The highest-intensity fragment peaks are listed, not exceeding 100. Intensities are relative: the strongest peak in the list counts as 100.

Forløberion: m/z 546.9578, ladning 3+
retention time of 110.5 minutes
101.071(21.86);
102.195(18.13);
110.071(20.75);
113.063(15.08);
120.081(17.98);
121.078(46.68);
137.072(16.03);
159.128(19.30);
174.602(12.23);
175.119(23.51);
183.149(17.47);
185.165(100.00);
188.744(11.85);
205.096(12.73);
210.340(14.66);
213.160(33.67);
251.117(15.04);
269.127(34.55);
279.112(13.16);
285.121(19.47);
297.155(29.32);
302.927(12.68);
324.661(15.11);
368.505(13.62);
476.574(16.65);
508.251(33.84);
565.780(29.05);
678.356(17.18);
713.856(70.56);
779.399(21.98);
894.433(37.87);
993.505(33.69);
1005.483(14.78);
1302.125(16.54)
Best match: VLPAQHVDTGLGFER - very strong, 99%
Bond coverage: 8 of 14 | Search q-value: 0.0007 | Source protein: Alanine--tRNA ligase (LOC112278428, A0A2K1IB12) | Position in protein: 257-271 | Order not fixed by the main ion series: V1-L2, P3-Q5, G10-L11, G12-E14
Marked peaks:
101.071 Q immonium
110.071 H immonium
120.081 F immonium
175.119 y1
185.165 a2
205.096 int GF
213.160 b2
297.155 int PAQ
508.251 y4
565.780 y10²⁺
678.356 y6
713.856 y13²⁺
779.399 y7
894.433 y8
993.505 y9

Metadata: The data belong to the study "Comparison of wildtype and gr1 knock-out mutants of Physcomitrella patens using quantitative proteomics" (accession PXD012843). Taxon: Physcomitrium patens. Sample details: material: protonema; treatment: high light; time: 1 h; mixed genotypes: wild type background (plastid roGFP2 sensor line) and gr1 knockout. Peptides were produced with trypsin as the protease. Spectra were acquired by HCD fragmentation; the instrument was Q Exactive.